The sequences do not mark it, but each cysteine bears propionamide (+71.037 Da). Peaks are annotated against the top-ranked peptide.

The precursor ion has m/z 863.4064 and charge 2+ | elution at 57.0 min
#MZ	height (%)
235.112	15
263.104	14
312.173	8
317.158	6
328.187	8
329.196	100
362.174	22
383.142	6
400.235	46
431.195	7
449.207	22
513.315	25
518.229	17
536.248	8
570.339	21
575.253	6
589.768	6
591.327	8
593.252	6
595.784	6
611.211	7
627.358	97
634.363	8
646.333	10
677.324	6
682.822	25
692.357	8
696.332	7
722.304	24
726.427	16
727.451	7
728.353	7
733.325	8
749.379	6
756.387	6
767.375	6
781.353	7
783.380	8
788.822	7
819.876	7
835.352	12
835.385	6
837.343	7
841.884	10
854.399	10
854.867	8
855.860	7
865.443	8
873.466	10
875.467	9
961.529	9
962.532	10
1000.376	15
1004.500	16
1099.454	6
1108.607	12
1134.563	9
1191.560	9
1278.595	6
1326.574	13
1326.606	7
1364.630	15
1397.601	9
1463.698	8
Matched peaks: 329.20 (y3+), 400.24 (y4+), 513.32 (y5+), 570.34 (y6+), 627.36 (y7+), 726.43 (y8+), 1000.38 (b9+), 1099.45 (b10+), 1326.57 (b13+), 1397.60 (b14+), 312.17 (y3-NH3+), 854.40 (prec-H2O++)
Proposed sequence: (fo)-SYVSSGEMMVGGLAPGR
Match probability: 20%
Other possibilities: SYVSS(fo)GEMMVGGLAPGR [5%]; SYVS(fo)SGEMMVGGLAPGR [5%]
Positional isomers that this scan does not fully resolve.
Measured neutral mass: 1724.798 Da

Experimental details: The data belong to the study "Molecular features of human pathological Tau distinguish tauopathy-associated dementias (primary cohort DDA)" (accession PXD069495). Organism of origin: Homo sapiens. Sample details: material: cerebral cortex; clinical group: Alzheimer disease; extract: sarkosyl-insoluble fraction. Protease used: trypsin. The data come from timsTOF Pro.